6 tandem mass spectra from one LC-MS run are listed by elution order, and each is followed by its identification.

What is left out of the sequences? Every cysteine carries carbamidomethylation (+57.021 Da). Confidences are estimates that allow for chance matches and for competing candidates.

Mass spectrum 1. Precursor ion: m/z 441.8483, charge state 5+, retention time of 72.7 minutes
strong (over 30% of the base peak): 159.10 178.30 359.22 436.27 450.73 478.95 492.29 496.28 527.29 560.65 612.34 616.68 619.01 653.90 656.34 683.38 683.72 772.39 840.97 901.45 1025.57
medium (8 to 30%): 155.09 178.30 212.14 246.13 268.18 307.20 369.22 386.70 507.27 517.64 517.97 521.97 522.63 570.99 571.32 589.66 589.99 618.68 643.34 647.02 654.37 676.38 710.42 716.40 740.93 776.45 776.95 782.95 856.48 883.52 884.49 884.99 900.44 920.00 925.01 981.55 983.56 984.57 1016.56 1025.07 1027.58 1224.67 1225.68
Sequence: HLTASEAKKLPIQEFHLSR - 99%
Theoretical neutral mass: 2204.2066 Da; Matched intensity: 73%
Matched peaks:
- 155.09: c1
- 159.10: z1
- 246.13: z2
- 268.18: c2
- 359.22: z3
- 369.22: c3
- 386.70: z6++
- 436.27: c12+++
- 450.73: z7++
- 478.95: c13+++
- 492.29: c9++
- 496.28: z4
- 507.27: z8++
- 517.64: z13+++
- 517.97: z13+++ 13C
- 521.97: c14+++
- 527.29: c5
- 560.65: z14+++
- 570.99: c15+++
- 571.32: c15+++ 13C
- 589.66: z15+++
- 589.99: z15+++ 13C
- 612.34: z10++
- 616.68: c16+++
- 643.34: z5
- 647.02: z17+++
- 653.90: c12++
- 654.37: c17+++
- 656.34: c6
- 676.38: z11++
- 683.38: c18+++
- 683.72: c18+++ 13C
- 772.39: z6
- 900.44: z7
- 901.45: z7+H
- 983.56: c9
- 984.57: c9 13C
- 1224.67: z10+H
- 1225.68: z10+H 13C

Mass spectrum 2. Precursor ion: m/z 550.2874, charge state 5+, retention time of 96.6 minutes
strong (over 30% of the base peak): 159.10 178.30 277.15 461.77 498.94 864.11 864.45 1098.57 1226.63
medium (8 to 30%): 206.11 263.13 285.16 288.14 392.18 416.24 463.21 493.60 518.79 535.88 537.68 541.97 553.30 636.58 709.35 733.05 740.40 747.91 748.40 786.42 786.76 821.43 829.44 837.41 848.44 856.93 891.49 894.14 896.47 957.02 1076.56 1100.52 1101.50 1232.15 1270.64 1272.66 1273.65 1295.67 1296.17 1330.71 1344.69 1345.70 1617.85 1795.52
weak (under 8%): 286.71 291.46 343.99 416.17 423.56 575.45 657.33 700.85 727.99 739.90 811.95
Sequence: STGEAFVQFASKEIAENALGKHKER - 99%
Theoretical neutral mass: 2746.4038 Da; Matched intensity: 55%
Matched peaks:
- 159.10: z1
- 206.11: c2
- 263.13: c3
- 277.15: z4++
- 288.14: z2
- 392.18: c4
- 416.24: z3
- 461.77: z8++
- 463.21: c5
- 493.60: z13+++
- 518.79: z9++
- 553.30: z4
- 709.35: c7
- 739.90: z13++
- 786.42: z21+++
- 786.76: z21+++ 13C
- 829.44: z22+++
- 837.41: c8
- 848.44: z23+++
- 856.93: c16++
- 864.11: c24+++
- 864.45: c24+++ 13C
- 1098.57: c21++
- 1270.64: c12
- 1295.67: c24++
- 1296.17: c24++ 13C

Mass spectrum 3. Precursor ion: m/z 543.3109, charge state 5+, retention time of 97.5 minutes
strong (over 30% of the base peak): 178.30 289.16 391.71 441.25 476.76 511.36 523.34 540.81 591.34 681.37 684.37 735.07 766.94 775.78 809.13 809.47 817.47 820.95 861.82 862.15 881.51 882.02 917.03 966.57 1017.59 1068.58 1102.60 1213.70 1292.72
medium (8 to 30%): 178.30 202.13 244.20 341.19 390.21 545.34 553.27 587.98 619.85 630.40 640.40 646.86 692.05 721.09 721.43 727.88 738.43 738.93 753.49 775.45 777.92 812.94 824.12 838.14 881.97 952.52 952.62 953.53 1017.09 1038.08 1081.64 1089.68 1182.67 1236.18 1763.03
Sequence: LLLPGELAKHAVSEGTKAVTKYTSAK - 99%
Theoretical neutral mass: 2711.5222 Da; Matched intensity: 80%
Matched peaks:
- 202.13: z2
- 244.20: c2
- 289.16: z3
- 341.19: z6++
- 390.21: z4
- 391.71: z7++
- 441.25: z8++
- 476.76: z9++
- 511.36: c5
- 540.81: z10++
- 545.34: c10++
- 553.27: z5
- 587.98: z17+++
- 591.34: z11++
- 619.85: z12++
- 630.40: c12++
- 640.40: c6
- 681.37: z6
- 684.37: z13++
- 692.05: z20+++
- 721.09: c21+++
- 721.43: c21+++ 13C
- 727.88: z14++
- 735.07: z21+++
- 738.43: c14++
- 738.93: c14++ 13C
- 753.49: c7
- 766.94: c15++
- 775.45: c22+++
- 809.13: c23+++
- 809.47: c23+++ 13C
- 812.94: z16++
- 817.47: c16++
- 824.12: z24+++
- 838.14: c24+++
- 861.82: c25+++
- 862.15: c25+++ 13C
- 881.51: c17++
- 882.02: c17++ 13C
- 917.03: c18++
- 952.52: z9
- 952.62: c9
- 953.53: z9+H
- 966.57: c19++
- 1017.09: c20++
- 1017.59: c20++ 13C
- 1089.68: c10
- 1182.67: z11+H

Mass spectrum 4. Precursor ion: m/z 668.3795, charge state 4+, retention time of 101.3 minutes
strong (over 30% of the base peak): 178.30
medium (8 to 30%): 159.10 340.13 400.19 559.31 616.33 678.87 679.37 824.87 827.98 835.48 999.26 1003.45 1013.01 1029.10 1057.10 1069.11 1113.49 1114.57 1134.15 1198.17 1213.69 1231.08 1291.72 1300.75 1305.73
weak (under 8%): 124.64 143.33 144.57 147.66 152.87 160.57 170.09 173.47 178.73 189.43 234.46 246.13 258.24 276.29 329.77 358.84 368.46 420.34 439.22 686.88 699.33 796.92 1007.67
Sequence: FLEQQNKILLAELEQLKGQGKSR - 90%
Theoretical neutral mass: 2669.4864 Da; Matched intensity: 18%
Matched peaks:
- 159.10: z1
- 246.13: z2
- 559.31: z5
- 616.33: z6
- 678.87: z12++
- 679.37: z12++ 13C
- 1057.10: c18++
- 1069.11: z19++
- 1213.69: c21++

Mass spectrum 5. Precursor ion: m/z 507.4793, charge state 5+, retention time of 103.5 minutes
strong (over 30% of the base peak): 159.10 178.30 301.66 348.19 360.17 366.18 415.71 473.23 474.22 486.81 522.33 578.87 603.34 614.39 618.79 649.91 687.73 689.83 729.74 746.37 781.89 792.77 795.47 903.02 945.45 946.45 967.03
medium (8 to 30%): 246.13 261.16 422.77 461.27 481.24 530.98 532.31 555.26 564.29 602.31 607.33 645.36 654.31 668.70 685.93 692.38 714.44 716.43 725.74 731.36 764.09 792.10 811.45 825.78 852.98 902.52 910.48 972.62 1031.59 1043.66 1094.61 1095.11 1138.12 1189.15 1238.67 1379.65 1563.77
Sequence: SGVSLAALKKALAAAGYDVEKNNSR - 99%
Theoretical neutral mass: 2532.3660 Da; Matched intensity: 81%
Matched peaks:
- 159.10: z1
- 246.13: z2
- 261.16: c3
- 301.66: z5++
- 348.19: c4
- 360.17: z3
- 366.18: z6++
- 415.71: z7++
- 422.77: c9++
- 461.27: c5
- 473.23: z8++
- 474.22: z4
- 486.81: c10++
- 522.33: c11++
- 532.31: c6
- 564.29: z16+++
- 578.87: c12++
- 602.31: z5
- 603.34: c7
- 614.39: c13++
- 618.79: z11++
- 649.91: c14++
- 654.31: z12++
- 687.73: c21+++
- 689.83: z13++
- 716.43: c8
- 725.74: c22+++
- 729.74: z21+++
- 731.36: z6
- 746.37: z14++
- 781.89: z15++
- 792.77: c24+++
- 795.47: c17++
- 852.98: c18++
- 902.52: c19++
- 903.02: c19++ 13C
- 945.45: z8
- 946.45: z8+H
- 967.03: c20++
- 972.62: c10
- 1043.66: c11
- 1379.65: z13+H
- 1563.77: z15+H

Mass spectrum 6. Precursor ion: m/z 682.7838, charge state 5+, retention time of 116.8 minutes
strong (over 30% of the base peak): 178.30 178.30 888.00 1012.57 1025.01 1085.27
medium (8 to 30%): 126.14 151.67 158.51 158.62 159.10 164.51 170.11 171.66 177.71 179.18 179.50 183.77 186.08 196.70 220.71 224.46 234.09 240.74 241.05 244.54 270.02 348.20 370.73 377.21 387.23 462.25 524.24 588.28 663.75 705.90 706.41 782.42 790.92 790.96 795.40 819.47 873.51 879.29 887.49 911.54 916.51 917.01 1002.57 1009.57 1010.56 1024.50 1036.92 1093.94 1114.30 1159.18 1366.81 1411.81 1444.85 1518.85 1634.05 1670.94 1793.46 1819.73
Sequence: GALQNIIPASTGAAKAVGKVIPELNGKLTGM[Oxidation]AFR - 90%
Theoretical neutral mass: 3408.8915 Da; Matched intensity: 23%
Matched peaks:
- 159.10: z1
- 377.21: z3
- 387.23: c4
- 462.25: z8++
- 524.24: z4
- 705.90: c15++
- 706.41: c15++ 13C
- 790.96: c17++
- 795.40: z7
- 819.47: c18++
- 887.49: z16++
- 888.00: z16++ 13C
- 1159.18: c24++

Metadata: The sample was prepared from Homo sapiens. The study develops sample preparation that preserves labile ester-linked modifications to detect aspartate/glutamate mono-ADP-ribosylation by PARP1 and its removal by PARG. These runs are mono-ADP-ribose peptide enrichments (AbD43647 antibody) from H2O2-treated HPF1 knockout U2OS cells, prepared as whole cell lysate or nuclear soluble fraction and acquired with HCD- or ETD-based methods. Recorded for this sample: strain: U2OS; material: cells; genotype: HPF1 knockout; treatment: hydrogen peroxide; dose: 2 mM; time: 10 min; extract: whole cell lysate, mono-ADP-ribose peptide enrichment. Proteins were subjected to digestion with trypsin. The instrument in this experiment was Orbitrap Fusion Lumos; ions were fragmented by ETD.